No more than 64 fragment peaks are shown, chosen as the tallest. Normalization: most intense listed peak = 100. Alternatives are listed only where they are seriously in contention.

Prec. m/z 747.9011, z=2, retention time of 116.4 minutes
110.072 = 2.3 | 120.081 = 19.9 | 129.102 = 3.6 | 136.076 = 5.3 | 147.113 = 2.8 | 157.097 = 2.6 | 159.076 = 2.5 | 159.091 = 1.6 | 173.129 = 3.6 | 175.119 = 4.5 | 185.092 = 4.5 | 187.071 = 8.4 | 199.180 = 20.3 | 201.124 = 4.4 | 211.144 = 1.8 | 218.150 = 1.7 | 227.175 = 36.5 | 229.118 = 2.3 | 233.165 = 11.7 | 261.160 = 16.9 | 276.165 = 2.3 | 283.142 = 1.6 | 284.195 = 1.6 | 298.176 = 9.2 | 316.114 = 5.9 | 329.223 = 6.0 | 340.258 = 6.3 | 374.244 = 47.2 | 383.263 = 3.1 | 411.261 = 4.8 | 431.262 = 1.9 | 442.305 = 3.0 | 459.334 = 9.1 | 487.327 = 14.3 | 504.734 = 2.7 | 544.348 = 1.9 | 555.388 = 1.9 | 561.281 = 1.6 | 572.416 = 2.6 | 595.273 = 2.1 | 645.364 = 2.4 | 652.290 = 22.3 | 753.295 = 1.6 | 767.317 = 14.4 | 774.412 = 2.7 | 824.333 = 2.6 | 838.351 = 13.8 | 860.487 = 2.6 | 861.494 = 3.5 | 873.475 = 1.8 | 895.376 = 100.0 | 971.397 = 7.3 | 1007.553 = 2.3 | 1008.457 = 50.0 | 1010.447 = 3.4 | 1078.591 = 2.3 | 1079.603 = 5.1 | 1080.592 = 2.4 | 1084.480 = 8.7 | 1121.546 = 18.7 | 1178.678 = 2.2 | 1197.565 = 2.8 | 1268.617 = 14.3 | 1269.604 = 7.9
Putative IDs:
1. LLFLLGADGGC[+45.9877]ITR (90%)
PTMs: methylthio (MMTS) blocking on C11
Share of listed intensity explained: 73%
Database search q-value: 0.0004
Protein match: NADH-ubiquinone oxidoreductase 75 kDa subunit, mitochondrial (Ndufs1, Q66HF1)
Protein's organism: Rattus norvegicus
Measured neutral mass: 1493.788 Da
Order taken from the database: G10-I12
Fragment assignments:
120.081 Imm-F
175.119 y1
199.180 a2
227.175 b2
233.165 int(LF-CO)
261.160 int(LF)
276.165 y2
284.195 int(LLG)
374.244 b3
431.262 int(FLLG)
459.334 a4
487.327 b4
504.734 y10++
561.281 y11++
595.273 y5
652.290 y6
767.317 y7
838.351 y8
895.376 y9
1008.457 y10
1121.546 y11
1268.617 y12
Another precursor seems to contribute: GEEVAFWTELLAK [z=2] - y1 147.113, b2 187.071, y2 218.150, b3 316.114, y7 860.487, y8 1007.553, y9 1078.591

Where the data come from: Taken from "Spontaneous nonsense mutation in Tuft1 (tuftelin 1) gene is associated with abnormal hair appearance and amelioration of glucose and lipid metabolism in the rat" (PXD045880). Species: Rattus norvegicus. Sample details: strain: BXH6 recombinant inbred; material: liver; genotype: Tuft1 nonsense mutant. Peptides were generated by digestion with trypsin. The peptide ions were fragmented by HCD; the mass spectrometer was Orbitrap Exploris 480.